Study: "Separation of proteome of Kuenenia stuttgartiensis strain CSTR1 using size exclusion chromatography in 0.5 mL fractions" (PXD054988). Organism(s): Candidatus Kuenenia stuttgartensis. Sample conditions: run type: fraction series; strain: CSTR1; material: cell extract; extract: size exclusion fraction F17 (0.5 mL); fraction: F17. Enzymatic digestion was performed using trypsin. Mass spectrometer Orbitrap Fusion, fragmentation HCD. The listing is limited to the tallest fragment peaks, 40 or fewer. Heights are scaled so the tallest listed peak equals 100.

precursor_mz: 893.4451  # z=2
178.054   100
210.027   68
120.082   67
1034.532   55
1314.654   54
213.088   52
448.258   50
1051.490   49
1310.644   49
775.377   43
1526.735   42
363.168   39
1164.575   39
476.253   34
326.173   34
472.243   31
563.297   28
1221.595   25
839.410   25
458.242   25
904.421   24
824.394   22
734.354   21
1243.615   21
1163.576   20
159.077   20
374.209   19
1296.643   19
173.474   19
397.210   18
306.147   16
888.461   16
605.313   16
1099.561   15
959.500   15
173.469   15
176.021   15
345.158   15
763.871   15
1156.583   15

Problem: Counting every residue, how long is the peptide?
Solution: The peptide is 18 residues long.

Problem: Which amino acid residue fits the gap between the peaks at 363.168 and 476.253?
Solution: Measured gap 113.085 versus residue mass 113.084: a match to leucine or isoleucine (L/I).

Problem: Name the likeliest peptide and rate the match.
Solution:
1. TGFGLFEPIHGSAPDIAG [99%]

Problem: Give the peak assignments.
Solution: immonium F 120.082, y11+ 1034.532, b13+ 1314.654, int. PD 213.088, a5+ 448.258, y13+ 1310.644, b15+ 1526.735, b4+ 363.168, b5+ 476.253, int. PDI 326.173, y5+ 472.243, int. PIHGSA 563.297, b5-H2O+ 458.242, y9+ 824.394, b7-H2O+ 734.354, b12+ 1243.615, y12+ 1163.576, b2+ 159.077, b13-H2O+ 1296.643, int. APDI 397.210, b3+ 306.147, b6-H2O+ 605.313, b10+ 1099.561, b4-H2O+ 345.158, b15++ 763.871, b11+ 1156.583

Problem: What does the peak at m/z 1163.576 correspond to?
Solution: The ion at m/z 1163.576 is y12+, corresponding to the last 12 residues (EPIHGSAPDIAG), charge 1+.

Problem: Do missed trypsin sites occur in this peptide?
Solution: None were missed.

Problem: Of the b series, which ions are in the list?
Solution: b2, b3, b4, b5, b10, b11, b12, b13 and b15.

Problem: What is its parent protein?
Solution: 3-isopropylmalate dehydrogenase (leuB, Q1Q7G3, Kuenenia stuttgartiensis), residues 279 to 296.